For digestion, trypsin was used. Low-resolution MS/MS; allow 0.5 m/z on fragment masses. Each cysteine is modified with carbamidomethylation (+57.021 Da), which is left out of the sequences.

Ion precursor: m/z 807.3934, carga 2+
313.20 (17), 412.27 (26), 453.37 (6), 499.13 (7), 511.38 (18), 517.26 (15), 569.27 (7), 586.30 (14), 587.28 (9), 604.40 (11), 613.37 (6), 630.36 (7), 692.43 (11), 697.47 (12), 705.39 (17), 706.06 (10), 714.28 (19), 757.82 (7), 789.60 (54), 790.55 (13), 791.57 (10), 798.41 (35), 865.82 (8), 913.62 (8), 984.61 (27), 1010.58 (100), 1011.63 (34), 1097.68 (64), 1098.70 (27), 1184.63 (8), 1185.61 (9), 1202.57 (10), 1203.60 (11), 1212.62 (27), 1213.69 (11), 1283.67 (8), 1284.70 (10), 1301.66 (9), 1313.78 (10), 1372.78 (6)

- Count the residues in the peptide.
  The peptide has 15 residues.

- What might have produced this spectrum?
  VSNTDSPDTWVVAGR[Label:13C(6)15N(4)] (0.99)

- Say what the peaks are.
  1010.58  y9+
1097.68  y10+
1011.63  y9+ 13C
1098.70  y10+ 13C
1212.62  y11+
412.27  y4+
714.28  y13++
511.38  y5+
705.39  y13-H2O++
313.20  y3+
517.26  b5+
586.30  b6-H2O+
697.47  y6+
1213.69  y11+ 13C
604.40  b6+
1202.57  b11+
1284.70  b12-NH3+
1313.78  y12+
1301.66  b12+
1185.61  b11-NH3+
913.62  y8+
1184.63  b11-H2O+
1283.67  b12-H2O+
757.82  y14++
499.13  b5-H2O+
1372.78  b13+

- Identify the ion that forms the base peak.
  m/z 1010.58 corresponds to y9+, i.e. the last 9 residues (PDTWVVAGR), charge 1+.